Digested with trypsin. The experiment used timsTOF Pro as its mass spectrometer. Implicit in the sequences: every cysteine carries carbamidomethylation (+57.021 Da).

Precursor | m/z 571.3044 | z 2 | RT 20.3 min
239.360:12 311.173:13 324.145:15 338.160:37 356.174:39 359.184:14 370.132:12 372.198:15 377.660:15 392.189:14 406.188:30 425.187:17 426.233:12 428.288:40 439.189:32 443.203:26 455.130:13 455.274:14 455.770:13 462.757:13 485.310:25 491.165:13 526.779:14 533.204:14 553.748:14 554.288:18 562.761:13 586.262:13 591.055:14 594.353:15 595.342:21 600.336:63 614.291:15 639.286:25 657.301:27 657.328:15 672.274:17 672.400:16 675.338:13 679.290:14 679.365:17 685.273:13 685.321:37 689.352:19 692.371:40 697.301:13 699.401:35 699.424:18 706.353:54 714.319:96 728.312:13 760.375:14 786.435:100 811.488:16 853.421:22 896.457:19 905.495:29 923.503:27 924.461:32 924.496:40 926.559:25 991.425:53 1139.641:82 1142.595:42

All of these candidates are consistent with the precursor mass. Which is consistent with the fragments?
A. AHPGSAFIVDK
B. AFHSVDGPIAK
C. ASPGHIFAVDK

B, AFHSVDGPIAK. Totals of matched b and y ions: 0 for A, 12 for B and 0 for C.

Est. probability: 0.99
Matched peaks: 338.160 (b3-H2O), 356.174 (b3), 406.188 (b8²⁺), 425.187 (b4-H2O), 428.288 (y4), 443.203 (b4), 485.310 (y5), 526.779 (y10-H2O²⁺), 600.336 (y6), 639.286 (b6-H2O), 657.301 (b6), 699.401 (y7), 714.319 (b7), 786.435 (y8), 905.495 (y9-H2O), 923.503 (y9), 924.461 (b9)